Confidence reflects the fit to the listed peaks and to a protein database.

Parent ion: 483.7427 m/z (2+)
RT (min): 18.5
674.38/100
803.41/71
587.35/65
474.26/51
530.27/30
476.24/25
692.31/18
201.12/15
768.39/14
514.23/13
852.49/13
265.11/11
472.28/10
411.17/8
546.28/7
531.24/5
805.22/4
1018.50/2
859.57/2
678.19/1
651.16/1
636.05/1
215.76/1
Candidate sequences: {"YESLEGLR": 0.98}
Modified residues: none
Chemical formula: C42H67N11O15
Bonds covered: 4 of 7
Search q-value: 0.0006
Protein: DAGKc domain-containing protein (PDIGIT_LOCUS13587, A0A9W4UQE7)
Residues: 378-385
Taxon: Periconia digitata
Stretches of unproven order: E5-R8
Annotated peaks: 474.26 = y4, 587.35 = y5, 674.38 = y6, 803.41 = y7

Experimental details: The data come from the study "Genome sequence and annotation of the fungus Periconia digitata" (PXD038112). Organism of origin: Periconia digitata. Experimental condition: strain: Y3 (CNCM I-4278); material: mycelium. Protease: trypsin. Spectra were acquired on timsTOF Pro.